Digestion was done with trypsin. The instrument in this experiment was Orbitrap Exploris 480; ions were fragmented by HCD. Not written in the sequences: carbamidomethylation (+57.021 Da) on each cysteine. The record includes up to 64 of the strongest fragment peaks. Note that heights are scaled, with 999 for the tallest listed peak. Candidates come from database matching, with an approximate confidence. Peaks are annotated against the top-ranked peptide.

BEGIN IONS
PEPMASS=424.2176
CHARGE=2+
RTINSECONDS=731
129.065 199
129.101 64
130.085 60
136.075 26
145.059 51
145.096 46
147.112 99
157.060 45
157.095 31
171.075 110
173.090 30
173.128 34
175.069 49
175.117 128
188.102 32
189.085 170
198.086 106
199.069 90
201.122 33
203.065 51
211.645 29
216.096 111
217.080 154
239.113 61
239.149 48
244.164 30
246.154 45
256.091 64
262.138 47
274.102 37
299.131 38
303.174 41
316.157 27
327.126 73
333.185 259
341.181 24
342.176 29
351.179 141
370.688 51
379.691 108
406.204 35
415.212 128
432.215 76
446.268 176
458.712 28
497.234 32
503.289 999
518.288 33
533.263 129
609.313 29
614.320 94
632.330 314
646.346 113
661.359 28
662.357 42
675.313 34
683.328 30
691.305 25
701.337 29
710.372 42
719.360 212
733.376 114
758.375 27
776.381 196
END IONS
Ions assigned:
503.29: y5
632.33: y6
333.19: y3
719.36: y7
129.07: b2
776.38: y8
446.27: y4
189.09: int. SE-CO
217.08: int. SE
351.18: y7-H2O++
415.21: precursor-H2O++
175.12: y1
216.10: b3
379.69: y8-H2O++
198.09: b3-H2O
614.32: y6-H2O
199.07: int. SE-H2O
327.13: b4-H2O
256.09: int. GSE-H2O
145.06: int. GS
246.15: y2
274.10: int. GSE
173.13: int. LS-CO
201.12: int. LS
188.10: a3
497.23: b6-H2O
758.38: y8-H2O
316.16: y3-NH3
Candidate peptides:
1. AGSEGLSAR [99%]
Modifications: none | Monoisotopic mass: 846.4195 Da | Explained intensity: 69% | Backbone bonds with an ion: 8 of 8 | Precursor neutral mass: 846.421 Da